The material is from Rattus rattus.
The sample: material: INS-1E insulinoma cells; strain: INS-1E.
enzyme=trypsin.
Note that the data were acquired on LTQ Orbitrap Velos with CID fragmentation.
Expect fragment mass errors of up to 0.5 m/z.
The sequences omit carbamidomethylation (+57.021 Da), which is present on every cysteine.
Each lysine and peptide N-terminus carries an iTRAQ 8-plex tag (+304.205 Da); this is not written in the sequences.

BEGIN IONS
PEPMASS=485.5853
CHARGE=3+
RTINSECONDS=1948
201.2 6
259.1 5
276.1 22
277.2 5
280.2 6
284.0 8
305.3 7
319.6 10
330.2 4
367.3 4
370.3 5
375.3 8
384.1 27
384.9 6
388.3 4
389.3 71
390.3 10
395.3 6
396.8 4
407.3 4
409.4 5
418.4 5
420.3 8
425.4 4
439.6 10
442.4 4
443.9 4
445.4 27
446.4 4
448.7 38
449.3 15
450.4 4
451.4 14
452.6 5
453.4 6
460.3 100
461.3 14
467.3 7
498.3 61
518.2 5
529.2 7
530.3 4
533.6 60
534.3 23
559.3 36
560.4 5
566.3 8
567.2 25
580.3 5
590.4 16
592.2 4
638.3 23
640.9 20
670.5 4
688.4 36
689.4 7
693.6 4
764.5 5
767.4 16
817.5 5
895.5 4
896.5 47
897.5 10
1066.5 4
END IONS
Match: DM(+15.99)AEEVAITR, very high
Chemical formula: C53[13C]7H103N16[15N]O22S
Share of listed intensity explained: 70%
Bonds covered: 9 of 9
Peak labels: y2 276.1, y3 389.3, y4 460.3, y5 559.3, y5^2+ 280.2, y6 688.4, y7 817.5, y7^2+ 409.4, y9^2+ 518.2, b1 420.3, b2 567.2, b3 638.3, b4 767.4, b5 896.5, b5^2+ 448.7, b6^2+ 498.3, b7 1066.5, b7^2+ 533.6, b8^2+ 590.4, b9^2+ 640.9, y6-18 670.5, y3 13C 390.3, y4 13C 461.3, y5 13C 560.4, y6 13C 689.4, b5 13C 897.5